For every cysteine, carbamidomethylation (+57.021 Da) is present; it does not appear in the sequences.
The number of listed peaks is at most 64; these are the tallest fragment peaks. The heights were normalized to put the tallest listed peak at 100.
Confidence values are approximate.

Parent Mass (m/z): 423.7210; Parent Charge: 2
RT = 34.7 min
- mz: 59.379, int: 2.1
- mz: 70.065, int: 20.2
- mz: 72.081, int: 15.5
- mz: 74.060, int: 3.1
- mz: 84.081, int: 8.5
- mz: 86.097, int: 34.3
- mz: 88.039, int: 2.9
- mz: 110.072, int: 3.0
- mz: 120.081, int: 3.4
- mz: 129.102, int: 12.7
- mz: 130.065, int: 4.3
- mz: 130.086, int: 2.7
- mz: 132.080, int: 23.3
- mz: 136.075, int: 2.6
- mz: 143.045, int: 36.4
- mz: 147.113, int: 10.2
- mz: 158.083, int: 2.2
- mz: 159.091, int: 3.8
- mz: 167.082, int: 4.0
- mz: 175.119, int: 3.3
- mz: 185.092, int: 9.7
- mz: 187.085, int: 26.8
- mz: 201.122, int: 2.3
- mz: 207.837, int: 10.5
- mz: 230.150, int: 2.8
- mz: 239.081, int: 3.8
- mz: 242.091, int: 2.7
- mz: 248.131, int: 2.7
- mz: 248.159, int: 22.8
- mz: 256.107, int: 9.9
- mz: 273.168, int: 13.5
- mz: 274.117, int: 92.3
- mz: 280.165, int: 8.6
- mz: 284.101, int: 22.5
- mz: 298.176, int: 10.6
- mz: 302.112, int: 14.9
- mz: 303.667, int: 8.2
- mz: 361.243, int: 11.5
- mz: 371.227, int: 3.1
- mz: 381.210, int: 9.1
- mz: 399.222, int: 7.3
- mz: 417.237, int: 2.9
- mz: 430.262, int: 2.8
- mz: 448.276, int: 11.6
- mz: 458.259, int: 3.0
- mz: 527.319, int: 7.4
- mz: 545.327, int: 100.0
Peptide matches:
#1 DWPSITK (confident)
Precursor mass error: -1.0 ppm | Matched intensity: 71% | Bonds covered: 5 of 6 | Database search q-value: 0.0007 | Precursor neutral mass: 845.427 Da | Residues whose order the peaks leave open: D1-W2
Labelled peaks:
70.07 → immonium P
74.06 → immonium T
84.08 → immonium K-NH3
86.10 → immonium L/I
88.04 → a1
129.10 → y1-H2O
130.09 → y1-NH3
147.11 → y1
159.09 → immonium W
167.08 → int PS-H2O
185.09 → int PS
201.12 → int SI
230.15 → y2-H2O
248.16 → y2
273.17 → y5++
274.12 → a2
280.17 → int PSI-H2O
284.10 → b2-H2O
298.18 → int PSI
302.11 → b2
361.24 → y3
399.22 → int PSIT
430.26 → y4-H2O
448.28 → y4
527.32 → y5-H2O
545.33 → y5

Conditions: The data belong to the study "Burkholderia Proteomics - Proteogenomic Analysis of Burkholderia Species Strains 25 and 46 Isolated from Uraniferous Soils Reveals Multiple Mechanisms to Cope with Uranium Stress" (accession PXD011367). The sample is from Burkholderia sp. H5.7(2011). The sample: strain: SRS-46; genome: SAMN08567954; material: cells; treatment: untreated (no uranium); dose: 0 µM uranium; time: 1 day; medium: 4 M medium with 0.04% yeast extract. Proteins were proteolysed with trypsin. Instrument: Q Exactive.